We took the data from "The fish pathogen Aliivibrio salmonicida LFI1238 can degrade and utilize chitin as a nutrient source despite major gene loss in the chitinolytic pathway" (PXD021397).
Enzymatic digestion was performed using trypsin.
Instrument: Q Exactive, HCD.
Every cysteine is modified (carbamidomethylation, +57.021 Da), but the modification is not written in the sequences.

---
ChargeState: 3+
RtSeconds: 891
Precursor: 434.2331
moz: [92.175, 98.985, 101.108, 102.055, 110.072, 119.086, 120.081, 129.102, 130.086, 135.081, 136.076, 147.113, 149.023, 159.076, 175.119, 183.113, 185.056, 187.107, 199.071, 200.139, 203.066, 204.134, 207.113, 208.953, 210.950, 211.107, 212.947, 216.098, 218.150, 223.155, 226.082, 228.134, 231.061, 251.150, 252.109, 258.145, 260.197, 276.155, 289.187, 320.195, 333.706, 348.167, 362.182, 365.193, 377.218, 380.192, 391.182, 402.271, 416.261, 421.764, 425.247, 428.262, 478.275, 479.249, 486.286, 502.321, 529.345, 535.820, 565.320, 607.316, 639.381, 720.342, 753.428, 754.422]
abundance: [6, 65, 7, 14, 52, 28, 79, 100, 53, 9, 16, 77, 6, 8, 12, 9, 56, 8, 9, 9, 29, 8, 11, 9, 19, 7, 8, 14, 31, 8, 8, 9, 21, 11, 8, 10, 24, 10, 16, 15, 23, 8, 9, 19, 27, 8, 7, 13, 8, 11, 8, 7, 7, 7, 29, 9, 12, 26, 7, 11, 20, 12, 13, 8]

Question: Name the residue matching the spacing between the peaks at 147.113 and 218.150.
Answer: The gap is 71.037, which matches alanine (A), residue mass 71.037.

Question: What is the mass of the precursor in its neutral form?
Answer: 1299.677 Da, from (m/z − 1.00728) × 3.

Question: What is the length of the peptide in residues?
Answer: It contains 12 residues.

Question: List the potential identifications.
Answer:
  DDVERGQVLAAK	secure

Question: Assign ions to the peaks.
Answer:
y1 147.113
y2 218.150
y3 289.187
y4 402.271
y8++ 421.764
y9++ 486.286
y10++ 535.820
b2 231.061
y1-H2O 129.102
y1-NH3 130.086
y2-H2O 200.139
a2 203.066
imm. K 101.108
imm. E 102.055
Likely co-fragmented peptide: INHIELK, charge 2, m/z 433.76; its peaks: b2 228.134, y2 260.197, b3 365.193, b4 478.275, y4 502.321, b5 607.316, y5 639.381, y6 753.428